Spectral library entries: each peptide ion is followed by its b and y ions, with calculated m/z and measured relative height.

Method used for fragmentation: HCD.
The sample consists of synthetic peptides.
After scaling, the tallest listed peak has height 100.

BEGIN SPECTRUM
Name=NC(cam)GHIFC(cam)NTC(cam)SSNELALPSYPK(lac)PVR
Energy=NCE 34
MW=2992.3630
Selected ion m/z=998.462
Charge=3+
#mz;abundance %;label
175.119;12;y1
332.102;3;b3
334.708;3;y5^2
371.240;6;y3
416.240;3;y6^2
508.282;4;y8^2
668.409;18;y5
831.472;5;y6
918.504;6;y7
995.999;3;y17^2
1003.387;3;b8
1015.557;100;y8
1128.641;16;y9
1199.678;17;y10
1206.570;2;y20^2
1312.762;4;y11
END SPECTRUM

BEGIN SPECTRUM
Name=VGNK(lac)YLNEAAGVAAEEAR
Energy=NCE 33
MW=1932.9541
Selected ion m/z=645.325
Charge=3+
#mz;abundance %;label
136.074;33;imm(Y)
157.097;14;b2
175.119;33;y1
246.156;27;y2
271.140;4;b3
375.199;10;y3
471.256;7;b4
495.748;23;b8^2
504.241;22;y4
575.278;43;y5
634.320;16;b5
644.830;7;b12^2
646.315;100;y6
745.384;23;y7
747.404;18;b6
802.405;66;y8
861.446;9;b7
873.442;43;y9
944.480;13;y10
990.489;17;b8
1061.526;8;b9
1189.585;9;b11
END SPECTRUM

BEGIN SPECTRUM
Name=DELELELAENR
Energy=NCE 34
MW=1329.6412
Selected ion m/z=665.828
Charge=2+
#mz;abundance %;label
175.119;29;y1
245.077;100;b2
289.162;28;y2
358.161;27;b3
418.204;12;y3
487.203;14;b4
489.242;34;y4
602.326;47;y5
729.330;3;b6
731.368;61;y6
842.414;2;b7
844.452;76;y7
973.495;54;y8
1086.579;16;y9
END SPECTRUM

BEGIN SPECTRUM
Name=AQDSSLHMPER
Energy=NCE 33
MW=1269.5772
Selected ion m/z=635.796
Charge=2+
#mz;abundance %;label
175.119;27;y1
200.103;35;b2
304.162;3;y2
315.130;15;b3
335.160;16;y5^2
391.703;4;y6^2
401.214;79;y3
402.162;2;b4
435.219;3;y7^2
478.735;17;y8^2
489.194;3;b5
532.255;58;y4
536.248;11;y9^2
600.277;6;y10^2
602.278;3;b6
669.314;76;y5
739.337;18;b7
782.398;24;y6
869.430;29;y7
870.377;7;b8
956.462;42;y8
1071.489;100;y9
1096.473;3;b10
1199.547;1;y10
END SPECTRUM

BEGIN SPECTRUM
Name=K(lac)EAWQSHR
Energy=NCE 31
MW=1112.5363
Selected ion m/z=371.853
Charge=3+
#mz;abundance %;label
156.593;12;y2^2
175.119;63;y1
200.109;14;y3^2
264.138;1;y4^2
294.145;5;b4^2
312.178;36;y2
330.166;33;b2
357.178;15;y5^2
392.696;15;y6^2
399.210;100;y3
401.203;37;b3
457.217;8;y7^2
470.220;1;b7^2
527.268;44;y4
587.282;9;b4
713.348;7;y5
715.341;1;b5
784.385;1;y6
END SPECTRUM

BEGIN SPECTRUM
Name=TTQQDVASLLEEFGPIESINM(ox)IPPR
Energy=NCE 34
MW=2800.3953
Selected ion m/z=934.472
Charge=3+
#mz;abundance %;label
175.119;53;y1
272.172;13;y2
369.224;100;y3
472.255;12;y8^2
673.315;9;b6
831.384;9;b8
943.503;18;y8
1072.546;23;y9
1282.682;18;y11
1339.704;21;y12
END SPECTRUM

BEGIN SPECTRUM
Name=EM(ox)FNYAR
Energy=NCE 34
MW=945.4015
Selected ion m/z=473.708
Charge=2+
#mz;abundance %;label
175.119;32;y1
246.156;21;y2
277.085;7;b2
409.219;32;y3
523.262;47;y4
670.331;100;y5
817.366;2;y6
END SPECTRUM

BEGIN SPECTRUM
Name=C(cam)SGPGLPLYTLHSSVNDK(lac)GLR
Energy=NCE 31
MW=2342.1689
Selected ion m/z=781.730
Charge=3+
#mz;abundance %;label
175.119;13;y1
288.203;2;y2
305.091;25;b3
345.224;3;y3
437.243;1;y7^2
545.341;16;y4
592.805;2;y10^2
649.347;5;y11^2
660.367;4;y5
699.870;6;y12^2
774.410;14;y6
873.479;1;y7
886.471;100;y15^2
899.925;3;b17^2
943.013;3;y16^2
945.450;1;b9
960.511;10;y8
971.523;12;y17^2
1020.050;25;y18^2
1028.494;1;b19^2
1047.543;28;y9
1048.560;39;y19^2
1092.076;1;y20^2
1184.602;23;y10
1297.686;6;y11
1398.734;11;y12
1561.797;6;y13
1674.881;1;y14
1771.934;7;y15
END SPECTRUM

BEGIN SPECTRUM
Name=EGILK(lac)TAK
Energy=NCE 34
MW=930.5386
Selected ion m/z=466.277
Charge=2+
#mz;abundance %;label
147.113;43;y1
187.071;11;b2
218.150;23;y2
300.155;4;b3
316.703;11;y5^2
319.198;55;y3
373.245;2;y6^2
519.314;100;y4
632.398;78;y5
714.403;5;b6
745.482;7;y6
802.503;10;y7
END SPECTRUM